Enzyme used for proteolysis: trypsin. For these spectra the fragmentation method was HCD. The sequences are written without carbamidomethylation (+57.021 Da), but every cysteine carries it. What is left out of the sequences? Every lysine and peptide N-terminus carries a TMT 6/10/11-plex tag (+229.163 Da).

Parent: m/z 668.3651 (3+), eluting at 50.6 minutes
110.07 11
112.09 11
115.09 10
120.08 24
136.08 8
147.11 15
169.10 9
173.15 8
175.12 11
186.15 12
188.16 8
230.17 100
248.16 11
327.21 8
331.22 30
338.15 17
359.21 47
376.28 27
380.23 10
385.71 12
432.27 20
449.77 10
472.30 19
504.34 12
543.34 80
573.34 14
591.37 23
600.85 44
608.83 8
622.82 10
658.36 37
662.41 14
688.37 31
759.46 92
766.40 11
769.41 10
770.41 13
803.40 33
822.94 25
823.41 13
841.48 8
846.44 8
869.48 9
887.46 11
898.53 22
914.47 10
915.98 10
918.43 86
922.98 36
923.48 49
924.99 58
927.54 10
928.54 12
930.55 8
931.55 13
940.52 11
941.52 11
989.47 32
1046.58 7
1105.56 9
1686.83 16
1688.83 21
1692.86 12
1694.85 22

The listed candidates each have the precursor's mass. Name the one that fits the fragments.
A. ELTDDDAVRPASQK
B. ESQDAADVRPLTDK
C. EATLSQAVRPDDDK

Pick A, ELTDDDAVRPASQK.

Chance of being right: 99%
Ions assigned: {"376.28": "y1", "504.34": "y2", "591.37": "y3", "662.41": "y4", "759.46": "y5", "380.23": "y5²⁺", "543.34": "y8²⁺", "600.85": "y9²⁺", "658.36": "y10²⁺", "766.40": "y12²⁺", "822.94": "y13²⁺", "359.21": "b1", "472.30": "b2", "573.34": "b3", "688.37": "b4", "803.40": "b5", "918.43": "b6", "989.47": "b7", "622.82": "b9²⁺", "898.53": "y6-NH3", "449.77": "y6-NH3²⁺", "331.22": "a1", "169.10": "internal PA", "327.21": "internal AVR", "112.09": "immonium R-NH3", "230.17": "intact tag"}